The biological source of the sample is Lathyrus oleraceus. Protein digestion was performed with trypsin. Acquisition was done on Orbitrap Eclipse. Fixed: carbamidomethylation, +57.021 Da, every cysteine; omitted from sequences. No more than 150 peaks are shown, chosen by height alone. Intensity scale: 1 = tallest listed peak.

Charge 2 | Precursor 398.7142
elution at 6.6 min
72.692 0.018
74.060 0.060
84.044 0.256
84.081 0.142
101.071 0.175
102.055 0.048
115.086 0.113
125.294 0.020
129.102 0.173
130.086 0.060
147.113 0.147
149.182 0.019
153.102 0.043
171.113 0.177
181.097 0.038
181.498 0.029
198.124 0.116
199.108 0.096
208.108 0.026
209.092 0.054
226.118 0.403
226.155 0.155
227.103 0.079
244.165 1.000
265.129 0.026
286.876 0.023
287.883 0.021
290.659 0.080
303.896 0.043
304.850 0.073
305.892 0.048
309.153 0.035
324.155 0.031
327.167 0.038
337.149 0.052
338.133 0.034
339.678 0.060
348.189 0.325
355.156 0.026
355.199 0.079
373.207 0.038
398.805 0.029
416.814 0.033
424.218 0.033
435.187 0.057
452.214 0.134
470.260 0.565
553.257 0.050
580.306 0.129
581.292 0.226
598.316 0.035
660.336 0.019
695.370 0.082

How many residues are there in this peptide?
A total of 7 residues.

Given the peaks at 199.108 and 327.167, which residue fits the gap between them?
Gap of 128.059 observed, consistent with residue mass 128.059 for glutamine (Q).

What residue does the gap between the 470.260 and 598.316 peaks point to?
That is a gap of 128.056, so it matches glutamine (Q) (residue mass 128.059).

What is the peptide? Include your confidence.
TPQPEPK, almost certain, 99%

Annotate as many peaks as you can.
a1	74.060
immonium E-H2O	84.044
immonium K-NH3	84.081
immonium Q	101.071
immonium E	102.055
y1-H2O	129.102
y1-NH3	130.086
y1	147.113
a2	171.113
b2-H2O	181.097
int. PQ-CO	198.124
b2	199.108
int. PE-H2O	209.092
int. PQ	226.118
y2-H2O	226.155
int. PE	227.103
y2	244.165
y5-H2O²⁺	290.659
b3-H2O	309.153
int. PEP	324.155
b3	327.167
y6-NH3²⁺	339.678
y6²⁺	348.189
y3-H2O	355.199
y3	373.207
b4	424.218
int. PQPE	452.214
y4	470.260
b5	553.257
y5-H2O	580.306
y5-NH3	581.292
y5	598.316
y6	695.370